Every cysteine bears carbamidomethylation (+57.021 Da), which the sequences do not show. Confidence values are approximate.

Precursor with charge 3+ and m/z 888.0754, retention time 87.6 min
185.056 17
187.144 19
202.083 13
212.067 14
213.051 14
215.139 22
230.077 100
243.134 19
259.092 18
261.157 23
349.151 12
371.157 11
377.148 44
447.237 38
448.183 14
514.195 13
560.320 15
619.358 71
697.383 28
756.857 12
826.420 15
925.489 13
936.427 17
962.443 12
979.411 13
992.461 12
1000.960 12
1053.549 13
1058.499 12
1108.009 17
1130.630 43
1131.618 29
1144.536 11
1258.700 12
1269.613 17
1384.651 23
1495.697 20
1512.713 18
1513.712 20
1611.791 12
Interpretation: DNFATLEEMVQDSEQVEHIWNK [confident]
Modifications: none; Molecular formula: C115H172N30O41S; Calculated mass: 2661.2017 Da; Precursor error: +1.0 ppm; Cleavages seen: 16 of 21
Peaks accounted for:
b(2) 230.08
b(3) 377.15
y(3) 447.24
y(5) 697.38
y(2) 261.16
y(11) 1384.65
internal TL 215.14
y(12)-NH3 1495.70
y(12) M+1 1513.71
internal LE 243.13
internal TL-CO 187.14
y(12) 1512.71
internal EE 259.09
y(18) 2+ 1108.01
y(10) 1269.61
y(15) 2+ 936.43
y(6) 826.42
y(4) 560.32
b(2)-NH3 213.05
b(4) 448.18
b(2)-H2O 212.07
y(7) 925.49
y(8) 1053.55
a(2) 202.08
y(13) 1611.79
y(16) 2+ 1000.96
y(12) 2+ 756.86
a(3) 349.15

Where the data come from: The digestion used trypsin. Fragmentation = HCD.